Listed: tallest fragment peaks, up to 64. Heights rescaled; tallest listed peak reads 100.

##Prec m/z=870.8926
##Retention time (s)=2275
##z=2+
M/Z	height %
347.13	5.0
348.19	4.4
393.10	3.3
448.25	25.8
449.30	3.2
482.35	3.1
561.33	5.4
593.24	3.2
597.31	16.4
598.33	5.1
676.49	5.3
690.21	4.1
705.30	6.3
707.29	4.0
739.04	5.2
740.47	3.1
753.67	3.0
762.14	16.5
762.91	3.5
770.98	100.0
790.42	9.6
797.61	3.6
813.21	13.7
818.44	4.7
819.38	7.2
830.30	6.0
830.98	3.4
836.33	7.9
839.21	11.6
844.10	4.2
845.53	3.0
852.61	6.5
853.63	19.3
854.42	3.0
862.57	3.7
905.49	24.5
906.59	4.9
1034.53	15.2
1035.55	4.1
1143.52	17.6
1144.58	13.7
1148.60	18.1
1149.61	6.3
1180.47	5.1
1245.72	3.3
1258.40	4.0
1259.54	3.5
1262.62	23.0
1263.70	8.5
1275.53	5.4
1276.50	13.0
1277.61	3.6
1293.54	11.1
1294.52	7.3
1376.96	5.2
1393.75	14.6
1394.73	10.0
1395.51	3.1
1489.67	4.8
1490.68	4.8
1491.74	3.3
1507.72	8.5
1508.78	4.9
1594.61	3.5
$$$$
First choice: SIM(+15.99)MNNEDNDITLSK, moderate, 80% / SIMM(+15.99)NNEDNDITLSK, very weak, 20%
Too few site-determining ions to place the modification firmly.
Observed mass: 1739.771 Da
Explained peaks (first sequence): 770.98: y13²⁺; 448.25: y4; 905.49: y8; 1262.62: y11; 1148.60: y10; 762.14: y13-H2O²⁺; 1034.53: y9; 1393.75: y12; 1276.50: b11-NH3; 1293.54: b11; 1394.73: y12 iso1; 790.42: y7; 1507.72: b13; 1263.70: y11 iso1; 836.33: b7; 1294.52: b11 iso1; 819.38: b7-NH3; 1149.61: y10 iso1; 1275.53: b11-H2O; 561.33: y5; 676.49: y6; 1180.47: b10; 347.13: y3; 1508.78: b13 iso1; 906.59: y8 iso1; 1489.67: b13-H2O; 348.19: b3; 1035.55: y9 iso1; 690.21: b6-NH3; 707.29: b6; 1277.61: b11-NH3 iso1; 1594.61: b14; 449.30: y4 iso1; 593.24: b5

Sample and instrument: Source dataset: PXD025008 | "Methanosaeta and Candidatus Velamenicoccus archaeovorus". Sample details: run type: fraction series; organism: Methanosaeta and Candidatus Velamenicoccus archaeovorus (enrichment culture); material: cells; medium: methanogenic medium with limonene as carbon source; fraction: gel slice 10. The proteins were cleaved with trypsin. The peptide ions were fragmented by CID; the mass spectrometer was LTQ Orbitrap Velos. Fragment m/z values are accurate only to about 0.5.